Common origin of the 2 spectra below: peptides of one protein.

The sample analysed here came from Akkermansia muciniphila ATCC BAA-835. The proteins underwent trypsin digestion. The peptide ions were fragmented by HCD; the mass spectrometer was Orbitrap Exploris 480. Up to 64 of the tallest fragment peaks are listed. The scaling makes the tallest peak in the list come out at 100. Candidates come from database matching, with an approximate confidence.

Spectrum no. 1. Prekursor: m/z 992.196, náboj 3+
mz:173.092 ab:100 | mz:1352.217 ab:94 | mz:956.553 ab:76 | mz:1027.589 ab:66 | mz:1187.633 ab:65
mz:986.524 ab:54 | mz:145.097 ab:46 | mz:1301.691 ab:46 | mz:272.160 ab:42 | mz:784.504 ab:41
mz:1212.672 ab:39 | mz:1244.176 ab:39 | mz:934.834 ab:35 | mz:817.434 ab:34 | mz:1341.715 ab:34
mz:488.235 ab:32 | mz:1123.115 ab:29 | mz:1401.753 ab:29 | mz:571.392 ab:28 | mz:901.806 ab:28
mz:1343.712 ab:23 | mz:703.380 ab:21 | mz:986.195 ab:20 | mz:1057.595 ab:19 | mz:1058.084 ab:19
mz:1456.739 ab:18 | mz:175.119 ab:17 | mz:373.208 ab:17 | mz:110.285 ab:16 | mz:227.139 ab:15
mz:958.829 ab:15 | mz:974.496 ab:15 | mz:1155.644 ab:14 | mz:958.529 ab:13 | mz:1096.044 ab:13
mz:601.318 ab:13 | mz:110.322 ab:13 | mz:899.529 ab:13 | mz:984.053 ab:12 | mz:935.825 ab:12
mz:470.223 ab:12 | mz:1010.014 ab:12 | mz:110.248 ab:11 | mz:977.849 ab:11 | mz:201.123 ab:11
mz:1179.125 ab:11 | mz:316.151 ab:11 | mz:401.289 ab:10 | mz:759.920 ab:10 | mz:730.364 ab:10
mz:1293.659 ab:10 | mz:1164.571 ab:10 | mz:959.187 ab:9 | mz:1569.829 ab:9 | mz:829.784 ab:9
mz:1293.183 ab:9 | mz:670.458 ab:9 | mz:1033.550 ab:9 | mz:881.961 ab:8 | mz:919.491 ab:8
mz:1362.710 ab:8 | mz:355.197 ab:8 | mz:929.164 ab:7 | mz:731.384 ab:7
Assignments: 175.119 y1+, 401.289 y3+, 571.392 y5+, 670.458 y6+, 784.504 y7+, 899.529 y8+, 956.553 y9+, 1027.589 y10+, 1155.644 y11+, 1212.672 y12+, 1341.715 y13+, 1456.739 y14+, 1569.829 y15+, 984.053 y18++, 1057.595 y19++, 1123.115 y20++, 1187.633 y21++, 1244.176 y22++, 1301.691 y23++, 1352.217 y24++, 901.806 y24+++, 1401.753 y25++, 934.834 y25+++, 173.092 b2+, 272.160 b3+, 373.208 b4+, 488.235 b5+, 601.318 b6+, 730.364 b7+, 1164.571 b10+, 703.380 b12++, 759.920 b13++, 817.434 b14++, 881.961 b15++, 974.496 b17++, 1010.014 b18++, 1096.044 b20++, 1179.125 y21-NH3++, 1293.183 y23-NH3++, 1343.712 y24-NH3++, 355.197 b4-H2O+, 470.223 b5-H2O+, 145.097 a2+, 986.195 parent-H2O+++, 986.524 parent-NH3+++, 201.123 internal-VT, 316.151 internal-VTD
Plausible peptides:
1. TAVTDIEMFRKLLDEGQAGDNVGLLLR - firm

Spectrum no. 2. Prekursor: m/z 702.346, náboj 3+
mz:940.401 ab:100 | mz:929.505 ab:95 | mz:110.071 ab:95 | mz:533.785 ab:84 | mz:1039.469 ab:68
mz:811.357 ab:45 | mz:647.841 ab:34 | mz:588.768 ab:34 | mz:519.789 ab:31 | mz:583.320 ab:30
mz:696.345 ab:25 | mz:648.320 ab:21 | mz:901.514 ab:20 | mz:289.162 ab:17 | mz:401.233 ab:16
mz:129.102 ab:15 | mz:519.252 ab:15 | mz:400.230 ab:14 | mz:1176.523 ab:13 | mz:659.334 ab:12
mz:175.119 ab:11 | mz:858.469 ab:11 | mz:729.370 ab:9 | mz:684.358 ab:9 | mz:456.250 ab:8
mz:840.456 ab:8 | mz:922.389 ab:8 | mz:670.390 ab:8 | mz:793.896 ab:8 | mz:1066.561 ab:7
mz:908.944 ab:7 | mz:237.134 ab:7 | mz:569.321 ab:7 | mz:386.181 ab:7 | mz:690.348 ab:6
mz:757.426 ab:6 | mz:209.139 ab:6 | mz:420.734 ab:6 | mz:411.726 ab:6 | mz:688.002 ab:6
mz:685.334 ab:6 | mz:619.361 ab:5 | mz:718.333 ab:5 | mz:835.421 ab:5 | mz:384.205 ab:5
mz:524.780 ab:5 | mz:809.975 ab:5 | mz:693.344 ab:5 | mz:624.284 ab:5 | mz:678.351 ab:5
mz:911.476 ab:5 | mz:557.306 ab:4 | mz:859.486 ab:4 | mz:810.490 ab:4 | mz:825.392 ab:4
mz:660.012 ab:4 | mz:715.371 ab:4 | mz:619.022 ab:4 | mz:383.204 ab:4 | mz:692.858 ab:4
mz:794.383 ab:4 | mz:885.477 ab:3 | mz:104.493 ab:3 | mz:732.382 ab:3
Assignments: 175.119 y1+, 289.162 y2+, 519.252 y4+, 811.357 y6+, 940.401 y7+, 1039.469 y8+, 1176.523 y9+, 588.768 y9++, 624.284 y10++, 718.333 y12++, 825.392 y14++, 659.334 y17+++, 557.306 b5+, 670.390 b6+, 757.426 b7+, 858.469 b8+, 929.505 b9+, 1066.561 b10+, 533.785 b10++, 583.320 b11++, 647.841 b12++, 729.370 b13++, 793.896 b14++, 908.944 b16++, 922.389 y7-H2O+, 840.456 b8-H2O+, 420.734 b8-H2O++, 524.780 b10-H2O++, 835.421 b15-H2O++, 901.514 a9+, 696.345 parent-H2O+++, 209.139 internal-HV-CO, 237.134 internal-HV, 110.071 H immonium
Plausible peptides:
1. ERGITISTAHVEYETENR - firm

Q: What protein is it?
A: Elongation factor Tu (tuf, B2UQY9).

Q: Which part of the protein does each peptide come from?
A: ERGITISTAHVEYETENR (58-75), TAVTDIEMFRKLLDEGQAGDNVGLLLR (254-280).

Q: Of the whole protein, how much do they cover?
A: 45 out of 394 residues (11%).